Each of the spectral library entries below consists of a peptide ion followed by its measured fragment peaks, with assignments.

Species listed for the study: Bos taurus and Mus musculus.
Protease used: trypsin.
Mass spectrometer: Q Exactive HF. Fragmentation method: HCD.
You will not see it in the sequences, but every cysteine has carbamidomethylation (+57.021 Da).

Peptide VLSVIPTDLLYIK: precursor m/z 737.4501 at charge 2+
106.276 / 14
120.081 / 15
130.087 / 14 "y1-17"
143.119 / 23
146.258 / 15
159.113 / 16
163.111 / 30
185.165 / 94 "a2"
213.159 / 47 "b2"
214.826 / 40
214.851 / 33
224.747 / 15
225.120 / 14
282.181 / 92 "b3-18"
300.192 / 34 "b3"
308.262 / 16
314.134 / 24 "int(PTD)"
336.306 / 19
381.250 / 36 "b4-18"
417.211 / 27
423.261 / 24 "y3"
427.221 / 29 "int(IPTD)"
445.213 / 14
469.218 / 26
536.345 / 16 "y4"
540.305 / 28 "int(PTDLL)"
598.929 / 19
649.439 / 15 "y5"
703.366 / 43 "int(PTDLLY)"
720.650 / 19
814.576 / 19
962.558 / 100 "y8"
1075.651 / 19 "y9"
1082.553 / 18
1311.623 / 20
1420.269 / 21
Confidence: 99%

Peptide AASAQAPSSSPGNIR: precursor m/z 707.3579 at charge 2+
101.071 / 4 "imm Q"
101.603 / 3
110.071 / 16
115.087 / 2 "a2"
129.103 / 7
131.081 / 2 "int(AS-28)"
136.075 / 3
143.081 / 6 "b2"
159.076 / 7 "int(AS)"
169.096 / 3 "int(AP)"
175.119 / 10 "y1"
185.091 / 3 "int(PS)"
200.103 / 7 "int(AQ)"
212.102 / 11 "b3-18"
230.079 / 2
230.112 / 7 "b3"
253.127 / 3
254.111 / 4
255.144 / 3
266.161 / 10
269.122 / 4 "int(PGN)"
271.139 / 3 "int(AQA)"
283.139 / 10 "b4-18"
287.135 / 7 "int(SAQ)"
297.153 / 2 "int(QAP)"
301.149 / 6 "b4"
301.802 / 3
313.146 / 2
318.180 / 2
323.133 / 3
325.149 / 3
340.159 / 6
354.177 / 2
356.171 / 2
358.172 / 5 "int(ASAQ)"
362.179 / 6
365.104 / 9
380.192 / 8
384.186 / 3 "int(QAPS)"
394.170 / 5
401.214 / 2 "a5"
411.195 / 5 "b5-18"
429.206 / 5 "b5"
455.223 / 3
457.735 / 3 "y9^2+"
482.237 / 3 "b6-18"
500.243 / 5 "b6"
508.287 / 3
539.292 / 3 "y5-17"
556.316 / 12 "y5"
643.344 / 5 "y6"
730.381 / 4 "y7"
808.394 / 2
817.412 / 5 "y8"
896.464 / 3 "y9-18"
897.433 / 3 "y9-17"
905.445 / 30
914.258 / 2
914.467 / 100 "y9"
985.503 / 34 "y10"
1033.548 / 3
1034.523 / 2
1096.533 / 4 "y11-17"
1113.557 / 8 "y11"
Confidence: 99%